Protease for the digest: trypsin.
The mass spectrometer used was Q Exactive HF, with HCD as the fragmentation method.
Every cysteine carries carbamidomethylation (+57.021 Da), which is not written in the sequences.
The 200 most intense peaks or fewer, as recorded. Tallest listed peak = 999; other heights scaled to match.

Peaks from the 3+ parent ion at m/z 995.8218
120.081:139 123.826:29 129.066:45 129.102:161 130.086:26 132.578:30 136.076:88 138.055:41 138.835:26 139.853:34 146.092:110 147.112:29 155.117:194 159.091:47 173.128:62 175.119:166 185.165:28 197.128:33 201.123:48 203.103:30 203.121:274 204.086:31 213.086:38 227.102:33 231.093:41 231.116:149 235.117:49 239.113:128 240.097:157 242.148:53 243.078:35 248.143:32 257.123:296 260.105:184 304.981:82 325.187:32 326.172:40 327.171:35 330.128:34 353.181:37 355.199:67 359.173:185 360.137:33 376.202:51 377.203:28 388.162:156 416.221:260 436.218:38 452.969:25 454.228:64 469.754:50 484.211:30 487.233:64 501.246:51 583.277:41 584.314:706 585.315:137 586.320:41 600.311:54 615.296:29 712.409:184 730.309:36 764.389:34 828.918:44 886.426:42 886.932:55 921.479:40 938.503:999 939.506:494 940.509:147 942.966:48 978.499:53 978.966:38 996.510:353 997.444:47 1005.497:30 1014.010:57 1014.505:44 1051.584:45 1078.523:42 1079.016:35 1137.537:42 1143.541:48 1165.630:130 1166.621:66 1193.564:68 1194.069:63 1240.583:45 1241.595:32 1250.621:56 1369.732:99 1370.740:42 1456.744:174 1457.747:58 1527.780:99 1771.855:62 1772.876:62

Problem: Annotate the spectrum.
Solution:
175.12,y_1 +R
416.22,y_4 +PGS
584.31,y_6 +PA
712.41,y_7 +K
938.50,y_9 +PE
469.75,y_9++
1051.58,y_10 +I
1165.63,y_11 +N
1369.73,y_13 +GF
1456.74,y_14 +S
1527.78,y_15 +A
764.39,y_15++
828.92,y_16++ +E
1771.86,y_17 +D
886.43,y_17++
942.97,y_18++ +L
978.50,y_19++ +A
1014.01,y_20++ +A
1078.52,y_21++ +E
1193.56,y_23++ +TE
231.12,b_2 +VM
359.17,b_3 +Q
487.23,b_4 +Q
600.31,b_5 +L
921.48,y_9-NH3
1005.50,y_20-NH3++
203.12,a_2
227.10,int. PE
242.15,int. QL
257.12,int. QQ
260.11,int. MQ
325.19,int. NIP
330.13,int. EEA
355.20,int. PEK
360.14,int. TEE
388.16,int. MQQ
454.23,int. NIPE
501.25,int. MQQL
120.08,Imm-F
585.32,y_6 iso1
586.32,y_6 iso2
886.93,y_17++ iso1
939.51,y_9 iso1
940.51,y_9 iso2
1014.51,y_20++ iso1
1079.02,y_21++ iso1
1194.07,y_23++ iso1
1370.74,y_13 iso1
1457.75,y_14 iso1

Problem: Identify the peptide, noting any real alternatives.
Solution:
1. VMQQLTEEAALDEASGFNIPEKPAPGSR, near certain, 99%

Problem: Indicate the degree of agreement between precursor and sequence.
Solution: That is an error of -3.8 ppm, since the calculated m/z is 995.8256.

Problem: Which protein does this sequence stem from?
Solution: Abscission/NoCut checkpoint regulator (Zfyve19, Q9DAZ9), residues 291 to 318.